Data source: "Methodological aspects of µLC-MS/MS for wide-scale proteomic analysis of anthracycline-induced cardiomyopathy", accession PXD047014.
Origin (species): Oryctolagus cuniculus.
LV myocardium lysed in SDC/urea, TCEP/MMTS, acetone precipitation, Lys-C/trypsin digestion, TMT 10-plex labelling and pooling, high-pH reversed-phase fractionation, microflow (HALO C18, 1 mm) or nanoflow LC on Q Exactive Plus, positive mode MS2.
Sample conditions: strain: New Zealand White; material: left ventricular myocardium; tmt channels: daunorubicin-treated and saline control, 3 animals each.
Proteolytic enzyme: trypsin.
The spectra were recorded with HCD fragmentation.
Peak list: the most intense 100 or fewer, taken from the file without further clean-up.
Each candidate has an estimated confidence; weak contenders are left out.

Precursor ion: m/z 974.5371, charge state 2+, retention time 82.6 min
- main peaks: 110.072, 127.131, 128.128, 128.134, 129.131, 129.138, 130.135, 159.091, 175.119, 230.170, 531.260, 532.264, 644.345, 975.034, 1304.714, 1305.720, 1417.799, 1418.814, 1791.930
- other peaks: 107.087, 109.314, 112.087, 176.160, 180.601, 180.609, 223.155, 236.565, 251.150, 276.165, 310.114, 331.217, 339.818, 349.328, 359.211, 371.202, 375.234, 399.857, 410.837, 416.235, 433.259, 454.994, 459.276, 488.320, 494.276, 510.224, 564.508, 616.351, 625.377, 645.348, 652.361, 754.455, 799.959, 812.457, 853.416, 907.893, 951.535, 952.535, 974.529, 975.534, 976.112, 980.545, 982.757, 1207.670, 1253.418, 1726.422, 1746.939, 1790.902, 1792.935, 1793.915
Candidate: (tmt)-EGDLPPLWWHIVTR
Probability: 99%
Mods: a TMT 6/10/11-plex tag on the N-terminus; Chemical formula: C90[13C]4H139N22[15N]O22; Error: +1.4 ppm; Explained intensity: 81%; Bond coverage: 11 of 13; Stretches of unproven order: P6-L7
What each peak is:
b3	531.26
reporter ion	129.14
reporter ion	130.14
reporter ion	129.13
reporter ion	128.13
Imm-H	110.07
reporter ion	127.13
intact tag	230.17
reporter ion	128.13
y11 13C	1418.81
Imm-W	159.09
y10	1304.71
b4	644.35
y11	1417.80
parent²⁺ 13C	975.03
y1	175.12
b3 13C	532.26
y10 13C	1305.72
PPLW internal	494.28
parent²⁺ 13C2	975.53
parent²⁺	974.53
b4 13C	645.35
y9	1207.67
a1	331.22
b1	359.21
b7	951.54
WWH internal	510.22
y5	625.38
a4	616.35
b2	416.24
HI internal	251.15
y4	488.32
y2	276.17
b7 13C	952.54
HI-CO internal	223.16
y3	375.23
Imm-R-NH3	112.09